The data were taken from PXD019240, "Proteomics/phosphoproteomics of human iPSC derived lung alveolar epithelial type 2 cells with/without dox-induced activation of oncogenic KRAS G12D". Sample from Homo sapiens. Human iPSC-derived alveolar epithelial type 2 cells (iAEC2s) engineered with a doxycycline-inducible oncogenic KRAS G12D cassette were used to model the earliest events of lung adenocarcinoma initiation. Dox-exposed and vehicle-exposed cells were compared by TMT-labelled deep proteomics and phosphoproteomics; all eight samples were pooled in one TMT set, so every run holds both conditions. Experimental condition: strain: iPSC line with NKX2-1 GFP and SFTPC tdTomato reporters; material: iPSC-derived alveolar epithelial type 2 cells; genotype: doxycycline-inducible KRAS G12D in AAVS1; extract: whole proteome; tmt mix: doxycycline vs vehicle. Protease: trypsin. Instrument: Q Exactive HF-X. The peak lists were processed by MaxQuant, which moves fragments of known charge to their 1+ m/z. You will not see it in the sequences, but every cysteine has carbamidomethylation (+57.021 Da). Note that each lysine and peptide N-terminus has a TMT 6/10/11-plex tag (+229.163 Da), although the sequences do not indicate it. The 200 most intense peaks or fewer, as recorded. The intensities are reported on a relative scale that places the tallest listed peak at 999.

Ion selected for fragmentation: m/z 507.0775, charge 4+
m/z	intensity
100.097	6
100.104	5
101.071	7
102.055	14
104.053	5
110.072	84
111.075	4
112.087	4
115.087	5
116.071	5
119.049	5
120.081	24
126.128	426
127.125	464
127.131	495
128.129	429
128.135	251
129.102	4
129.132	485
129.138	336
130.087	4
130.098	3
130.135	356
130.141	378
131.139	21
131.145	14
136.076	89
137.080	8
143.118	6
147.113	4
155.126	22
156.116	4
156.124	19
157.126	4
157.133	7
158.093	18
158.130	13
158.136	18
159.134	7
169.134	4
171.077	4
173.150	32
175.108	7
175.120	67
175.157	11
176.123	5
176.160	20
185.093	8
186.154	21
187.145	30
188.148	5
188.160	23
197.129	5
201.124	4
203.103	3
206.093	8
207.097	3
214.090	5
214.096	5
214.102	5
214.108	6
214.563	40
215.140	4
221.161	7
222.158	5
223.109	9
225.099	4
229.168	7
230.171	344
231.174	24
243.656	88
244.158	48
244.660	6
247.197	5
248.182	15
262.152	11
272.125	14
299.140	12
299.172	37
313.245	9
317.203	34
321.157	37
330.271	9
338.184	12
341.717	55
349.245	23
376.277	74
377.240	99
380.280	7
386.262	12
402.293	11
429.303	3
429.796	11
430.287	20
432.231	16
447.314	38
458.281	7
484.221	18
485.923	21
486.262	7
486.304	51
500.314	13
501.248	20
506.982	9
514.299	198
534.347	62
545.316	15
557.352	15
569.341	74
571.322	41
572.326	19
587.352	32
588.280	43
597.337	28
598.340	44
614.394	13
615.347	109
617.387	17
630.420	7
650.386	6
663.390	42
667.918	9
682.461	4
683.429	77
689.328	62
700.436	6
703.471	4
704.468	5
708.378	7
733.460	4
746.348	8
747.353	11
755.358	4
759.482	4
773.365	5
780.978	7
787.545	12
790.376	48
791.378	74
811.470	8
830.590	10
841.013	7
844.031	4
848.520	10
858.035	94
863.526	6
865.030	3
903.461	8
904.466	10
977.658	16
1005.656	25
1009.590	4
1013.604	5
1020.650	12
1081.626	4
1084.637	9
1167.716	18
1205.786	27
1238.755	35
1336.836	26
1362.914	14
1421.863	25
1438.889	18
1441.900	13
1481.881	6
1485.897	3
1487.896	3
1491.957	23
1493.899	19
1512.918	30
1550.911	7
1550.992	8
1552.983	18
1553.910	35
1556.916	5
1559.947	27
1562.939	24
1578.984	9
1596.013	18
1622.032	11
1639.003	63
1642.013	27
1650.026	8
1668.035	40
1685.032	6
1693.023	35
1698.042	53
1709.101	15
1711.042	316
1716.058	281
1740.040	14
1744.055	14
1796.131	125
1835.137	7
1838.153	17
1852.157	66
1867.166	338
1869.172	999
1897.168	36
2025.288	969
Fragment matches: 376.277 -> y1 +K; 447.314 -> y2 +A; 534.347 -> y3 +S; 663.390 -> y4 +E; 1020.650 -> y5 +K; 1167.716 -> y6 +F; 1238.755 -> y7 +A; 1596.013 -> y8 +K; 1709.101 -> y9 +I; 317.203 -> b1 +S; 430.287 -> b2 +I; 787.545 -> b3 +K; 429.796 -> b4^2+ +A; 1005.656 -> b5 +F; 1362.914 -> b6 +K; 1491.957 -> b7 +E; 1578.984 -> b8 +S; 1650.026 -> b9 +A; 429.303 -> y2-18; 402.293 -> a2; 977.658 -> a5; 1550.992 -> a8; 1622.032 -> a9; 2025.288 -> prec; 102.055 -> imm E; 120.081 -> imm F; 230.171 -> cleaved tag; 126.128 -> tag reporter; 127.125 -> tag reporter; 127.131 -> tag reporter; 128.129 -> tag reporter; 128.135 -> tag reporter; 129.132 -> tag reporter; 129.138 -> tag reporter; 130.135 -> tag reporter; 130.141 -> tag reporter; 131.139 -> tag reporter; 131.145 -> tag reporter; 231.174 -> cleaved tag 13C
Candidates:
  SIKAFKESAK | good, 90%
Mods: only the fixed ones
Elemental formula: C82[13C]16H165N17[15N]4O23
Theoretical neutral mass: 2024.2805 Da
Precursor error: +0.2 ppm
Intensity explained: 51%
Source protein: Proliferation marker protein Ki-67 (MKI67, P46013)
Protein positions: 2038-2047
Observed mass: 2024.281 Da
Residues the ladder does not order: none